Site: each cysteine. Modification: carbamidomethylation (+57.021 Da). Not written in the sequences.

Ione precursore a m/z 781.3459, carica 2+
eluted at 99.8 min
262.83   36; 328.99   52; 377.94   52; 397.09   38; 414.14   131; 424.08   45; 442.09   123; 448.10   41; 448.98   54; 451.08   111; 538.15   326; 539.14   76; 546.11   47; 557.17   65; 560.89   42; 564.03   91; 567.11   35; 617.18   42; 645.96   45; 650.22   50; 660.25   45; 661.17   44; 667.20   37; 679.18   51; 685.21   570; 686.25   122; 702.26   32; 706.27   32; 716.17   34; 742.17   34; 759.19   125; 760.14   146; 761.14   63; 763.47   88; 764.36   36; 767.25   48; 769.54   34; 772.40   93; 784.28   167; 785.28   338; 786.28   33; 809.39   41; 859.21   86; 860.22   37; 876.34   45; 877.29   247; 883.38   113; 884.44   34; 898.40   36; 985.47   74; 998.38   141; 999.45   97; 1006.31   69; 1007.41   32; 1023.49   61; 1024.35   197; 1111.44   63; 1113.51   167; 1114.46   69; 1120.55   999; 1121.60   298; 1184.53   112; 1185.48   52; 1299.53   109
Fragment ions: b3 at 377.94, y7++ at 442.09, b4 at 448.98, y3 at 451.08, y4 at 538.15, y4 iso1 at 539.14, b5-H2O at 546.11, y9++ at 557.17, b5 at 564.03, y11++ at 650.22, y5-H2O at 667.20, b6 at 679.18, y5 at 685.21, y5 iso1 at 686.25, b7-H2O at 760.14, y6-NH3 at 767.25, precursor-H2O++ at 772.40, y6 at 784.28, b8-H2O at 859.21, b8 at 877.29, y7 at 883.38, y7 iso1 at 884.44, y8 at 998.38, y8 iso1 at 999.45, b9-H2O at 1006.31, b9 at 1024.35, b10 at 1111.44, y9 at 1113.51, y9 iso1 at 1114.46, y10 at 1184.53, y10 iso1 at 1185.48, y11 at 1299.53
Best match: DFN[+0.9840]ADDVVFSFER, probability 98%
PTMs: deamidation on N3
Formula: C70H96N16O25
Cleavages seen: 9 of 12
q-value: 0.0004
Residues whose order the peaks leave open: D1-F2, F11-R13

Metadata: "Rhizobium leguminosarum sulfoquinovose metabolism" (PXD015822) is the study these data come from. Origin (species): Rhizobium cf. leguminosarum. Whole-cell lysates in SDS buffer, acetone precipitation, urea/thiourea resuspension, TCEP reduction, chloroacetamide alkylation, overnight trypsin digestion, C18 StageTip cleanup; label-free DDA on LTQ Orbitrap Elite. Experimental condition: material: whole cell lysate; treatment: sulfoquinovose. Proteins were digested with trypsin. The mass spectrometer used was LTQ Orbitrap Elite, with CID as the fragmentation method. MS2 resolution: low (0.5 m/z tolerance).